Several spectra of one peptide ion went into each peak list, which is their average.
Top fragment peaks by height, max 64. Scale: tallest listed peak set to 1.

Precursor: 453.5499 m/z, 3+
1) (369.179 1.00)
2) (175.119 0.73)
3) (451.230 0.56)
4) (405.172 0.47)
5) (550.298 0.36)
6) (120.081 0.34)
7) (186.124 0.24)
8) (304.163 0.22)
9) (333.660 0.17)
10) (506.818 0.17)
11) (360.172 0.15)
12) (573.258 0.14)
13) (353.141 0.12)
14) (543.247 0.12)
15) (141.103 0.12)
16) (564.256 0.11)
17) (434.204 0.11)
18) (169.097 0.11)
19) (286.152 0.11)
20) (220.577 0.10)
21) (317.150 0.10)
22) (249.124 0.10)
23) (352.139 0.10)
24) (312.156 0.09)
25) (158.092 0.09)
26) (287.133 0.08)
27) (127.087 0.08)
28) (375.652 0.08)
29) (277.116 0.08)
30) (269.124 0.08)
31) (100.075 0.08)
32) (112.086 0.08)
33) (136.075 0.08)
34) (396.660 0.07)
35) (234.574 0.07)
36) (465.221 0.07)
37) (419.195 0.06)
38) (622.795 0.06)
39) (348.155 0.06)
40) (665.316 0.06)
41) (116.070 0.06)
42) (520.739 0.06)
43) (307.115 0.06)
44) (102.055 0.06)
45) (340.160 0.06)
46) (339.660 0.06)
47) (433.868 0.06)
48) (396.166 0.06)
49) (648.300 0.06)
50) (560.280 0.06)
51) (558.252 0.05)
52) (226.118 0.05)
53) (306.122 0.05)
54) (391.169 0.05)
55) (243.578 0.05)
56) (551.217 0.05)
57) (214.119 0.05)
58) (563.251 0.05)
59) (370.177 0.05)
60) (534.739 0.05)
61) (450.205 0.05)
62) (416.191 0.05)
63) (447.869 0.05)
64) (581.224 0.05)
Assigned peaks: 102.055 immonium E, 112.086 immonium R-17, 120.081 immonium F, 158.092 y1-17, 175.119 y1, 186.124 a2, 214.119 b2, 226.118 y3^2, 249.124 internal FE-28, 277.116 internal FE, 286.152 y2-18, 287.133 y2-17, 304.163 y2, 434.204 y3-17, 447.869 parent-17^3, 451.230 y3, 520.739 y8-18^2, 550.298 y4, 564.256 y9-18^2, 573.258 y9^2, 581.224 b5, 622.795 y10^2, 648.300 y5-17, 665.316 y5
Top hit: NVSELLDVFER with a potassium ion in place of a proton (+37.956 Da) (unlocalised)
Certainty: confident
Lower-ranked matches: nothing close
Taxon: Escherichia coli

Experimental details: This sample is of Escherichia coli origin. Fragmentation used: HCD.